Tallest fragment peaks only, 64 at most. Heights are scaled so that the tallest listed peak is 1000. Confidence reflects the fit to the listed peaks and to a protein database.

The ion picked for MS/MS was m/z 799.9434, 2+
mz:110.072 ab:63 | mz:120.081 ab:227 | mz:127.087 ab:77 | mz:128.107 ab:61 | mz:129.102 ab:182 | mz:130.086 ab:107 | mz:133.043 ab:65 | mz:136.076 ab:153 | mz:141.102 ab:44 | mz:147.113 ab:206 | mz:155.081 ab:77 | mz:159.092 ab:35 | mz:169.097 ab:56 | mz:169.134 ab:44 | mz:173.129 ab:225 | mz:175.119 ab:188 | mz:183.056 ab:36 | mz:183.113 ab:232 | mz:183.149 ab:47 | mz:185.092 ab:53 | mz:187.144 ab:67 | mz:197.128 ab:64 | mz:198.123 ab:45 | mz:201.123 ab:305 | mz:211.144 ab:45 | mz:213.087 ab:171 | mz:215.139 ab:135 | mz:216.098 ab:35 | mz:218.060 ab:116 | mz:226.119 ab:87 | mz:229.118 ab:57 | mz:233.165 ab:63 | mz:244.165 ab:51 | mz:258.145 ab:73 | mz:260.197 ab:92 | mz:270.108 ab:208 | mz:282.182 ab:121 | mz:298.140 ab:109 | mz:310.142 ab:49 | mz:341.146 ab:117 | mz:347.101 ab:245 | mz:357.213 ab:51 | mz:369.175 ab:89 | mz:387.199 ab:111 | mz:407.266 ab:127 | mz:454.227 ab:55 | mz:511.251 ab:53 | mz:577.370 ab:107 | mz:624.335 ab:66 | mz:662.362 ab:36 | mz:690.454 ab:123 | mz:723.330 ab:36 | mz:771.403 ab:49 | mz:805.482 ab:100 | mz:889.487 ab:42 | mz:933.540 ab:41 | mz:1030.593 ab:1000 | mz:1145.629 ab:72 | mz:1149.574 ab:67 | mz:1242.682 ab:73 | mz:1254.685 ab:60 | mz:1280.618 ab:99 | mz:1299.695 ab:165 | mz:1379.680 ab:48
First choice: VTVGPDPQDLGIFIK
Confidence: 99%
Modified residues: none
Chemical formula: C74H119N17O22
Explained intensity: 68%
Bond coverage: 12 of 14
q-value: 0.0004
Order taken from the database: V1-T2, G11-I12
Fragment matches: 147.113 (y1), 260.197 (y2), 407.266 (y3), 577.370 (y5), 690.454 (y6), 805.482 (y7), 933.540 (y8), 1030.593 (y9), 1145.629 (y10), 1242.682 (y11), 1299.695 (y12), 201.123 (b2), 357.213 (b4), 129.102 (y1-18), 130.086 (y1-17), 183.113 (b2-18), 282.182 (b3-18), 173.129 (a2), 127.087 (int. GP-28), 155.081 (int. GP), 185.092 (int. PD-28), 198.123 (int. PQ-28), 213.087 (int. PD), 226.119 (int. PQ), 229.118 (int. DL), 258.145 (int. TVG), 270.108 (int. GPD), 310.142 (int. PDP), 341.146 (int. DPQ), 369.175 (int. VGPD), 454.227 (int. PQDL), 511.251 (int. PQDLG), 624.335 (int. PQDLGI), 120.081 (immonium F)

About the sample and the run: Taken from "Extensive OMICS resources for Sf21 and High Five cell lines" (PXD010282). The study's record names Spodoptera frugiperda and Trichoplusia ni. Sample details: strain: Sf21; material: cells; extract: tryptic peptides, high pH reversed-phase prefractionated; method: MaxQuant Andromeda peak list, HCD FTMS. Digested with trypsin. Fragment m/z values are singly charged equivalents where a charge could be assigned, and as recorded otherwise.